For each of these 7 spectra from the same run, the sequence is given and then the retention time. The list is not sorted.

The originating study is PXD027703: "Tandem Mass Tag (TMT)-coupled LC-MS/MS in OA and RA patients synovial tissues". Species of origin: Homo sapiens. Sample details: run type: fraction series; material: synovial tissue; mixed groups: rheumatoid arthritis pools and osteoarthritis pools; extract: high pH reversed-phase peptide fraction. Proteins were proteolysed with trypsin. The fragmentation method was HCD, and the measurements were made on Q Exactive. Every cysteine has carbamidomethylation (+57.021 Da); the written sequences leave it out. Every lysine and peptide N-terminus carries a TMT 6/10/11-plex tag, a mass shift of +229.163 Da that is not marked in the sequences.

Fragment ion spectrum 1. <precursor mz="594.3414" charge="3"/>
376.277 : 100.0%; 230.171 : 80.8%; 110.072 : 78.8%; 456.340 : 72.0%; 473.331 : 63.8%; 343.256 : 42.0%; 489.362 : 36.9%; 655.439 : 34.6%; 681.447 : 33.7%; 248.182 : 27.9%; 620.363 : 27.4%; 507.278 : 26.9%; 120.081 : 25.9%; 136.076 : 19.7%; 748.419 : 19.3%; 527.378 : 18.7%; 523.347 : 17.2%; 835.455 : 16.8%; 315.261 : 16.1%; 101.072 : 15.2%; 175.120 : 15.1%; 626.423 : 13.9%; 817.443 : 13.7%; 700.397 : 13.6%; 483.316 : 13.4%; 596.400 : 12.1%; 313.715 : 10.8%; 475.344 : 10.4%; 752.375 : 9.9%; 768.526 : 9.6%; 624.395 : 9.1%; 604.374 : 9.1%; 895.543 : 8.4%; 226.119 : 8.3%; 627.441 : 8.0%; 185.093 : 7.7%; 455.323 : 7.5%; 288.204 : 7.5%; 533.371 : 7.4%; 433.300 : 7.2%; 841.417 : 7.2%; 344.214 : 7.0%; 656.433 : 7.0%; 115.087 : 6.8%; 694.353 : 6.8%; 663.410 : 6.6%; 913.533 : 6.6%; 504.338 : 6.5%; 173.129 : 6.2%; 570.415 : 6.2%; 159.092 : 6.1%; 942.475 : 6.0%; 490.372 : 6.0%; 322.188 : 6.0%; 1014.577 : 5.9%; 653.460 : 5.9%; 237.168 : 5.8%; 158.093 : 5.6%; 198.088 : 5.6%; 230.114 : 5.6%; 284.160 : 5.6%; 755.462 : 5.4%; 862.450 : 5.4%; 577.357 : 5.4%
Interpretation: NYIQSLTQMPK 99%
What each peak is: 376.28 y1+ | 473.33 y2+ | 237.17 y2++ | 604.37 y3+ | 344.21 b1+ | 507.28 b2+ | 620.36 b3+ | 748.42 b4+ | 835.46 b5+ | 817.44 b5-H2O+ | 101.07 immonium Q | 136.08 immonium Y | 230.17 cleaved tag
Probable second peptide in the scan: ILAQITGTEHLK/3 at m/z 594.70, with 456.34 b2+ | 489.36 y2+ | 527.38 b3+ | 626.42 y3+ | 655.44 b4+ | 755.46 y4+ | 768.53 b5+ | 913.53 y6+ | 1014.58 y7+
RT (min): 39.8

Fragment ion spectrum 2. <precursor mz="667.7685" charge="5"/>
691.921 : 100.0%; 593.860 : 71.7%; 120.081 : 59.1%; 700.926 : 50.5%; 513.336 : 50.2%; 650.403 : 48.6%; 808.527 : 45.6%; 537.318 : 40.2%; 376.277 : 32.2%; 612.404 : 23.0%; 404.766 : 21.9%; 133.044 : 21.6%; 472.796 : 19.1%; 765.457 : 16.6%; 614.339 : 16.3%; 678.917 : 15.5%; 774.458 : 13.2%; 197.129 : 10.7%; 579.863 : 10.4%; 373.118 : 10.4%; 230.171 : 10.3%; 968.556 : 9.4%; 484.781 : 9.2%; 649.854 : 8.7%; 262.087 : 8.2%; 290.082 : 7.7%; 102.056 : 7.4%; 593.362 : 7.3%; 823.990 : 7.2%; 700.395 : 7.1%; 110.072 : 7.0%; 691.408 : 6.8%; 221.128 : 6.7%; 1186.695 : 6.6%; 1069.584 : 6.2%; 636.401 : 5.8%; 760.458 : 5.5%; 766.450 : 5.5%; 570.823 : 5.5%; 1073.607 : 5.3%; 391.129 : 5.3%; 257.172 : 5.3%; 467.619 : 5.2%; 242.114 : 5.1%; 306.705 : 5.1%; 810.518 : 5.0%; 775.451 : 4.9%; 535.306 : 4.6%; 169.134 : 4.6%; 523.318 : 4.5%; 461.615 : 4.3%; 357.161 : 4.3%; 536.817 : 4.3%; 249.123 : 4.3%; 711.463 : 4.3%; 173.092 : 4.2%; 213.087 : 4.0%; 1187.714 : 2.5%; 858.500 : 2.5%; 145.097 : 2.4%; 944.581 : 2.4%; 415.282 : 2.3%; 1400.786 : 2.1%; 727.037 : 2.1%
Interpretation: KIEDELITFVCETASATCPVVHK 99%
What each peak is: 376.28 y1+ | 513.34 y2+ | 257.17 y2++ | 612.40 y3+ | 306.71 y3++ | 711.46 y4+ | 808.53 y5+ | 404.77 y5++ | 968.56 y6+ | 484.78 y6++ | 535.31 y7++ | 570.82 y8++ | 614.34 y9++ | 649.85 y10++ | 415.28 b3++ | 944.58 b4+ | 472.80 b4++ | 537.32 b5++ | 593.86 b6++ | 650.40 b7++ | 700.93 b8++ | 774.46 b9++ | 823.99 b10++ | 691.92 b8-H2O++ | 765.46 b9-H2O++ | 145.10 TA-CO internal | 169.13 PV-CO internal | 173.09 TA internal | 197.13 PV internal | 221.13 TF-CO internal | 249.12 TF internal | 262.09 TC internal | 290.08 CE internal | 357.16 CPV internal | 373.12 CET-H2O internal | 391.13 CET internal | 102.06 immonium E | 110.07 immonium H | 120.08 immonium F | 133.04 immonium C(cam) | 230.17 cleaved tag
RT (min): 56.2

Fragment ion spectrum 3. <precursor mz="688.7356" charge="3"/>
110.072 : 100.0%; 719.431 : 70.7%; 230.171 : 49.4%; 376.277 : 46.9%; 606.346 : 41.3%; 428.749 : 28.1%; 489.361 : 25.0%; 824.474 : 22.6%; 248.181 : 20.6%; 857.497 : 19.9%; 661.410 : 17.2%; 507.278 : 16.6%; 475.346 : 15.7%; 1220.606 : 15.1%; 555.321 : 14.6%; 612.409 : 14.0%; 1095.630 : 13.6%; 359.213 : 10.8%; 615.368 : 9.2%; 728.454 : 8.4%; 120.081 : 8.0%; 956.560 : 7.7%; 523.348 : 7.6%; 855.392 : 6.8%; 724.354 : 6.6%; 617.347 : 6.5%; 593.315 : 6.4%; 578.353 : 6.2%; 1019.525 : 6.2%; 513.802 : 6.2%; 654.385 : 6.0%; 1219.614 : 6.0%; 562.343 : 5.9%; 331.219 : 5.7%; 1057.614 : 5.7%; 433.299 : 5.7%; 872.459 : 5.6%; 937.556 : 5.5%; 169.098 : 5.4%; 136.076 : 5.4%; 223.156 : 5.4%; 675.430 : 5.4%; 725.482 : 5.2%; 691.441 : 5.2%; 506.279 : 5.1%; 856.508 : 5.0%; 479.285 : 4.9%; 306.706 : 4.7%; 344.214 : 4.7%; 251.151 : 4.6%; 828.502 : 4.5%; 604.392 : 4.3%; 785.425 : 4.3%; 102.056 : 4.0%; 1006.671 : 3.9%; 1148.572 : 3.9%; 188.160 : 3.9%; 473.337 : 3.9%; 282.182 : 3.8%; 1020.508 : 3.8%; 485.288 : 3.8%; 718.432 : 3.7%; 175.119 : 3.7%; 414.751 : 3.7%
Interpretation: GGYVLHIGTIYGDLK 99%
What each peak is: 376.28 y1+ | 489.36 y2+ | 604.39 y3+ | 661.41 y4+ | 824.47 y5+ | 937.56 y6+ | 1095.63 y8+ | 344.21 b2+ | 507.28 b3+ | 606.35 b4+ | 719.43 b5+ | 428.75 b6++ | 485.29 b7++ | 513.80 b8++ | 555.32 b9-H2O++ | 479.29 a3+ | 578.35 a4+ | 691.44 a5+ | 223.16 LH-CO internal | 251.15 LH internal | 110.07 immonium H | 136.08 immonium Y | 230.17 cleaved tag
Probable second peptide in the scan: EFSMMFK/2 at m/z 689.37, with 506.28 b2+ | 523.35 y2+ | 593.32 b3+ | 654.39 y3+ | 724.35 b4+ | 785.43 y4+ | 855.39 b5+ | 872.46 y5+ | 1019.53 y6+
RT (min): 44.0

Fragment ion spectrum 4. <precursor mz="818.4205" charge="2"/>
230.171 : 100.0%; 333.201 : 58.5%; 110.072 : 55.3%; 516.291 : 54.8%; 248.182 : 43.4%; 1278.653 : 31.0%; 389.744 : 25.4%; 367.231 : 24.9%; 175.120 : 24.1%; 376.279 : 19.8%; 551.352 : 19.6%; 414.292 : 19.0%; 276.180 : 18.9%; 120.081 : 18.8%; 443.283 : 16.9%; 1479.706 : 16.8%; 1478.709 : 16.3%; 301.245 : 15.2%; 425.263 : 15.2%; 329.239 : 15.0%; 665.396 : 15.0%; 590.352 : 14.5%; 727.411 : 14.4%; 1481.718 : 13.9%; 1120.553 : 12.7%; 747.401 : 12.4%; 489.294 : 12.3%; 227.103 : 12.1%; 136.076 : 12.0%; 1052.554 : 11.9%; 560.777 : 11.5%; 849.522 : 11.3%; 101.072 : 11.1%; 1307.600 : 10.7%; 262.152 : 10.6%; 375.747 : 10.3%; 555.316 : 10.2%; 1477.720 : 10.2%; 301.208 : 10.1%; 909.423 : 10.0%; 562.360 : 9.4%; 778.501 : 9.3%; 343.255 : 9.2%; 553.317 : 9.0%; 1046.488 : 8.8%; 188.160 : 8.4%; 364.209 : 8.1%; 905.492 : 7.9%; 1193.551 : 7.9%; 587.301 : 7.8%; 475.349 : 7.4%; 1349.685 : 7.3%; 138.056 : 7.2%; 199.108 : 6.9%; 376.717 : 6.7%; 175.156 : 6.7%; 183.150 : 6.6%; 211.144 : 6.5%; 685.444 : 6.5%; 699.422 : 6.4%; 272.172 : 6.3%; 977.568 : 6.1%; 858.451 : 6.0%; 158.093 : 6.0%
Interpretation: VNFHMFDVGGQR 99%
What each peak is: 175.12 y1+ | 516.29 y5+ | 909.42 y8+ | 1046.49 y9+ | 1193.55 y10+ | 1307.60 y11+ | 329.24 b1+ | 443.28 b2+ | 590.35 b3+ | 727.41 b4+ | 858.45 b5+ | 1120.55 b7+ | 560.78 b7++ | 158.09 y1-NH3+ | 301.25 a1+ | 562.36 a3+ | 101.07 immonium Q | 110.07 immonium H | 120.08 immonium F | 230.17 cleaved tag
RT (min): 39.2

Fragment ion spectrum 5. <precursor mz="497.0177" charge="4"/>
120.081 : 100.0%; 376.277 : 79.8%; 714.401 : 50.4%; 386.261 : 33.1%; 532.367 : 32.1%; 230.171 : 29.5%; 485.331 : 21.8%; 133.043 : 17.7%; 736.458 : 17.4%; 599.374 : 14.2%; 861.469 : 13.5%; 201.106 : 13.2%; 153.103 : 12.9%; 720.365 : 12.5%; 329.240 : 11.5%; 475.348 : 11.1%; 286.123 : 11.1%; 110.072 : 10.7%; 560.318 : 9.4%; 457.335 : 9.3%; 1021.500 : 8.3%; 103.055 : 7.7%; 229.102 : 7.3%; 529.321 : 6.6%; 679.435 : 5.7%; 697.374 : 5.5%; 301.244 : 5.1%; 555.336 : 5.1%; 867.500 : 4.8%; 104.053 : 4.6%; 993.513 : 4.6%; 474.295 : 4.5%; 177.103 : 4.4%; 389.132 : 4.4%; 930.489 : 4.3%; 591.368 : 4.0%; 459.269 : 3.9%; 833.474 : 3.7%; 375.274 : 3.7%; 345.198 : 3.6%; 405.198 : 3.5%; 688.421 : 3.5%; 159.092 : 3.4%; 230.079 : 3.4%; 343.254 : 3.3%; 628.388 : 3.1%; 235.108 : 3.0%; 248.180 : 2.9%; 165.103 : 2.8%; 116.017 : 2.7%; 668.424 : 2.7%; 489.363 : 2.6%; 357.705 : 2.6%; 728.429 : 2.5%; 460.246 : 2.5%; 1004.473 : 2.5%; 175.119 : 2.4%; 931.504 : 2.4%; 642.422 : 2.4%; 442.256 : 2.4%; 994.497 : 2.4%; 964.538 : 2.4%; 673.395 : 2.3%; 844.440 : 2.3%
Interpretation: VGVNDFCPMGFGVK 99%
What each peak is: 376.28 y1+ | 475.35 y2+ | 532.37 y3+ | 679.44 y4+ | 736.46 y5+ | 867.50 y6+ | 329.24 b1+ | 386.26 b2+ | 485.33 b3+ | 599.37 b4+ | 714.40 b5+ | 861.47 b6+ | 1021.50 b7+ | 697.37 b5-NH3+ | 844.44 b6-NH3+ | 1004.47 b7-NH3+ | 301.24 a1+ | 457.34 a3+ | 833.47 a6+ | 201.11 PM-CO internal | 229.10 PM internal | 230.08 ND internal | 286.12 PMG internal | 389.13 CPM internal | 104.05 immonium M | 120.08 immonium F | 133.04 immonium C(cam) | 230.17 cleaved tag
RT (min): 44.5

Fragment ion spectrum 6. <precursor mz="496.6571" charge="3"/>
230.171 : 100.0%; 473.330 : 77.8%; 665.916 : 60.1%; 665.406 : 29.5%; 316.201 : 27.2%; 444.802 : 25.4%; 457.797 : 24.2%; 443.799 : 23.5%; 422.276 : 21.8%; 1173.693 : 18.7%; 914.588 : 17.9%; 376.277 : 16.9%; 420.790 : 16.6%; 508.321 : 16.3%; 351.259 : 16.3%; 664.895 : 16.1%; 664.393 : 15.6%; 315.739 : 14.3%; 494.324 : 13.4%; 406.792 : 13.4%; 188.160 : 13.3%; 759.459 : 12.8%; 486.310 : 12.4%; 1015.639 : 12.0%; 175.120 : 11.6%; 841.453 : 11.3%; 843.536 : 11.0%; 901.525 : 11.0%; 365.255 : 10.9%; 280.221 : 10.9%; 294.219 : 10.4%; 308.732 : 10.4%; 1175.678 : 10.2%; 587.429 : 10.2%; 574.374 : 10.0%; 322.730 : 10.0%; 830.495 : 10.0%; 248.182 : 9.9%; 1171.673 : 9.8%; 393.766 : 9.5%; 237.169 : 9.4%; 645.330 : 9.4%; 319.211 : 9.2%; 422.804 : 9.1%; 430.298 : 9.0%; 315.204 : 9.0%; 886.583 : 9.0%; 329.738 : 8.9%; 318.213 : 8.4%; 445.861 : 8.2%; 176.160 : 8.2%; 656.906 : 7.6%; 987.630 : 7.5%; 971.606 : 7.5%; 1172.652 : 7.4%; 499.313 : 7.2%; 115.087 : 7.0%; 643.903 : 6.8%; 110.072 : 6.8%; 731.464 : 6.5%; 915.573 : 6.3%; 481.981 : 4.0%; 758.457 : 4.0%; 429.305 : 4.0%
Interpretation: KAAGGATPK 99%
What each peak is: 376.28 y1+ | 473.33 y2+ | 237.17 y2++ | 574.37 y3+ | 759.46 y6+ | 830.50 y7+ | 901.53 y8+ | 587.43 b1+ | 294.22 b1++ | 329.74 b2++ | 365.26 b3++ | 393.77 b4++ | 422.28 b5++ | 914.59 b6+ | 457.80 b6++ | 1015.64 b7+ | 508.32 b7++ | 499.31 b7-H2O++ | 230.17 cleaved tag
RT (min): 14.3

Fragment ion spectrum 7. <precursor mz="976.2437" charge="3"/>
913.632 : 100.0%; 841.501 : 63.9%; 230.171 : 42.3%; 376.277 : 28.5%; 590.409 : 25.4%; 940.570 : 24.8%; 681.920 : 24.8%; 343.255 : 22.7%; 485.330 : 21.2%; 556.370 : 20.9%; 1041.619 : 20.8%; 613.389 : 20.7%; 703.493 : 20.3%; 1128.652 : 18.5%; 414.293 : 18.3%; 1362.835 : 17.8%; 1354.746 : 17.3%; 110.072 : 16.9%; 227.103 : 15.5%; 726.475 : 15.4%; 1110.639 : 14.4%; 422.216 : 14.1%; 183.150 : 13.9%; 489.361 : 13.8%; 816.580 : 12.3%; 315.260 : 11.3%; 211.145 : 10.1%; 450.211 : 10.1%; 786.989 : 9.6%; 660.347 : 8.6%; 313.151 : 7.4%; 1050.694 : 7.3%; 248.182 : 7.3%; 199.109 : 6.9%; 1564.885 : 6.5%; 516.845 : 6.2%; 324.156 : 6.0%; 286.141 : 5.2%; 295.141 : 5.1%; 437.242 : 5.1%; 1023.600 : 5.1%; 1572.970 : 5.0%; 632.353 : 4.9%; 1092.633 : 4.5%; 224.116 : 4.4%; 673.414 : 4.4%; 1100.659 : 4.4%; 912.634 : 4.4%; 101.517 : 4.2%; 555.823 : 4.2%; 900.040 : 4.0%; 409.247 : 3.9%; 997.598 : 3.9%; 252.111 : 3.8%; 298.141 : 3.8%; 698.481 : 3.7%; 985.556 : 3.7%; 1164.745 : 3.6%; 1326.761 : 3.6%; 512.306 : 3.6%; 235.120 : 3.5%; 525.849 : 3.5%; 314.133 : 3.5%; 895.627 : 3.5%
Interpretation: IAAAGLDVTSPEPLPTNHPLLTLK 99%
What each peak is: 376.28 y1+ | 489.36 y2+ | 590.41 y3+ | 703.49 y4+ | 816.58 y5+ | 913.63 y6+ | 1050.69 y7+ | 525.85 y7++ | 1164.75 y8+ | 1362.84 y10+ | 681.92 y10++ | 1572.97 y12+ | 786.99 y12++ | 900.04 y14++ | 343.26 b1+ | 414.29 b2+ | 485.33 b3+ | 556.37 b4+ | 613.39 b5+ | 726.48 b6+ | 841.50 b7+ | 940.57 b8+ | 1041.62 b9+ | 1128.65 b10+ | 1354.75 b12+ | 1564.89 b14+ | 895.63 y6-H2O+ | 516.85 y7-H2O++ | 673.41 y10-NH3++ | 985.56 y16-NH3++ | 1023.60 b9-H2O+ | 1110.64 b10-H2O+ | 315.26 a1+ | 698.48 a6+ | 1100.66 a10+ | 183.15 PL-CO internal | 199.11 PT internal | 211.15 PL internal | 224.12 NH-CO internal | 227.10 PE internal | 235.12 HP internal | 252.11 NH internal | 286.14 GLD internal | 295.14 PTN-H2O internal | 313.15 PTN internal | 314.13 SPE internal | 324.16 PEP internal | 409.25 PLPT internal | 437.24 PEPL internal | 450.21 PTNH internal | 660.35 PLPTNH internal | 110.07 immonium H | 230.17 cleaved tag
RT (min): 44.5